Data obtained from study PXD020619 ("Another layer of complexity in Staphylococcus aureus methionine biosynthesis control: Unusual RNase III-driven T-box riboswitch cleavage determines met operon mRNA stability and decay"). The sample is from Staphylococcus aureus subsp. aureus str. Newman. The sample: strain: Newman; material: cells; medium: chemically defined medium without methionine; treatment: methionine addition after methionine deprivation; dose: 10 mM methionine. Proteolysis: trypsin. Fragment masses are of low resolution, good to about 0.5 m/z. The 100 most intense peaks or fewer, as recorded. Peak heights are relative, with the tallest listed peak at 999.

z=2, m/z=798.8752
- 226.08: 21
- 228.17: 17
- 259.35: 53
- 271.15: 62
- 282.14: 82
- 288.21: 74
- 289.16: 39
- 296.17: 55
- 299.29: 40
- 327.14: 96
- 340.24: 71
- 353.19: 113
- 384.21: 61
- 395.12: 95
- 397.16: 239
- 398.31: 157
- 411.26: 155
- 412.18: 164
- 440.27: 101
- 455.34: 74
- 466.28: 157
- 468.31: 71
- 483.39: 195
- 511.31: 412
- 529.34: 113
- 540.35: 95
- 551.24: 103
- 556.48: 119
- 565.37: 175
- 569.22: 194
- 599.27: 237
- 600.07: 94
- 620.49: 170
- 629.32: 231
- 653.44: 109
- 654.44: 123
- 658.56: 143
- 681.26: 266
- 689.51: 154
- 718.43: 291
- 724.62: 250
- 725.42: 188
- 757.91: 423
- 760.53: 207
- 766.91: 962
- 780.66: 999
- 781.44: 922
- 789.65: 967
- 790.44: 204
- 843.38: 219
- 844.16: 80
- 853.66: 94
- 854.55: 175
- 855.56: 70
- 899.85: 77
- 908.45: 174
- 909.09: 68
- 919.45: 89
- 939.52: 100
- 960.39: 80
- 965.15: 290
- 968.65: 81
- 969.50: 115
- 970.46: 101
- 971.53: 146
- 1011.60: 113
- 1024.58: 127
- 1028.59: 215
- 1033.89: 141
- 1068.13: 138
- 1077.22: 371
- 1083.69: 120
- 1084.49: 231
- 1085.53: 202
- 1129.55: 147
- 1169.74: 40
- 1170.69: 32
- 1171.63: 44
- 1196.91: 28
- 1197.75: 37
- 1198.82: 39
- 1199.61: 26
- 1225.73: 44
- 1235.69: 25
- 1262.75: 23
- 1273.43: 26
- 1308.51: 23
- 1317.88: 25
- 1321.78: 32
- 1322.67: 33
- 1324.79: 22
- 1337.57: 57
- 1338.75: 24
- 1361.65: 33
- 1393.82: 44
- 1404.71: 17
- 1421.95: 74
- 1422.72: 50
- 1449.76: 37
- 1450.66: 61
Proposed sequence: (-17.03)-QIDGATGQNAM(+15.99)NHIK
Estimated confidence: confident
Elemental formula: C65H105N21O24S | Precursor mass error: -0.2 ppm | Matched intensity: 24% | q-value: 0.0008 | Order not fixed by the main ion series: Q1-D3, G4-A5, N9-A10, N12-H13
Peak identities: 511.31 is y4; 843.38 is y7; 971.53 is y8; 1028.59 is y9; 1129.55 is y10; 565.37 is y10 2+; 629.32 is y12 2+; 340.24 is b3; 468.31 is b5; 569.22 is b6; 939.52 is b10; 1337.57 is b13; 1450.66 is b14; 551.24 is b6-H2O; 440.27 is a5; 397.16 is b4 or y3; 789.65 is prec-H2O 2+; 1338.75 is b13 13C